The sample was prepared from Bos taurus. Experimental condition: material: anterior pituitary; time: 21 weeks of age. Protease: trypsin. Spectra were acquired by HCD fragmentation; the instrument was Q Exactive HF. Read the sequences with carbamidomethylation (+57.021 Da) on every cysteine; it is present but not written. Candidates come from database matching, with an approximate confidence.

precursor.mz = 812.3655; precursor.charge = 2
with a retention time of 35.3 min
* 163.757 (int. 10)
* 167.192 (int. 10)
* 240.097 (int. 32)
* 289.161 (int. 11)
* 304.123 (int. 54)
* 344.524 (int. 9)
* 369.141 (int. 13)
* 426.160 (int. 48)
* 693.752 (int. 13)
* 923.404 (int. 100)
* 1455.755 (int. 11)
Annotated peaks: b2 at 240.097, y2 at 289.161, b3 at 369.141, b4 at 426.160, y7 at 923.404
Call: [Gln->pyro-Glu]-QQEGFKPNYMENR [strong]
PTMs: cyclisation to pyroglutamate on the N-terminus
Elemental formula: C70H102N20O23S
Calculated monoisotopic mass: 1622.7147 Da
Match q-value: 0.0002
From protein: Paraspeckle component 1 (PSPC1, Q1LZD9)
Measured neutral mass: 1622.716 Da
Order not shown by the fragments: Q1-Q2, F5-K6, P7-E11, N12-R13